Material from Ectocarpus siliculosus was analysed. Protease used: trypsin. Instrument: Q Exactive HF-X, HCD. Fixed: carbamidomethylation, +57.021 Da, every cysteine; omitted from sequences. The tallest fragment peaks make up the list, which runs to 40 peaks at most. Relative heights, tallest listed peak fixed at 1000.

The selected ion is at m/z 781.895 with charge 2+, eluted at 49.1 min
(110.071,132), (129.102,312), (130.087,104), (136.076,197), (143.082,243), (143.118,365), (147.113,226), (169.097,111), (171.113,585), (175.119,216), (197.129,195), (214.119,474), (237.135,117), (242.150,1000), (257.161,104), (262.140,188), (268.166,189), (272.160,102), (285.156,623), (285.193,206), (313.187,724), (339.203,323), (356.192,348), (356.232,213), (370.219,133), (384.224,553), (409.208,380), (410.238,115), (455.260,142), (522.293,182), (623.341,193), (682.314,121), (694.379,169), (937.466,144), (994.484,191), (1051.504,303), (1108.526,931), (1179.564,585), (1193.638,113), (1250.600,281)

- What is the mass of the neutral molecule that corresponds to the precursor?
  1561.775 Da; that is (m/z − 1.00728) times 2.

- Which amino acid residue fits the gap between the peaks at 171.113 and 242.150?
  Delta = 71.037; match: alanine (A) (residue mass 71.037).

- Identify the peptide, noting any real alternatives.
  - AVAAAAGGGGGEATIFDK: 0.99

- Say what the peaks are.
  {"147.113": "y1", "262.140": "y2", "409.208": "y3", "522.293": "y4", "623.341": "y5", "694.379": "y6", "937.466": "y9", "994.484": "y10", "1051.504": "y11", "1108.526": "y12", "1179.564": "y13", "1250.600": "y14", "171.113": "b2", "242.150": "b3", "313.187": "b4", "384.224": "b5", "455.260": "b6", "129.102": "y1-18", "130.087": "y1-17", "143.118": "a2", "285.193": "a4", "356.232": "a5", "143.082": "AA internal", "214.119": "AAA internal", "285.156": "AAAA internal"}

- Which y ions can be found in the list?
  y1, y2, y3, y4, y5, y6, y9, y10, y11, y12, y13 and y14.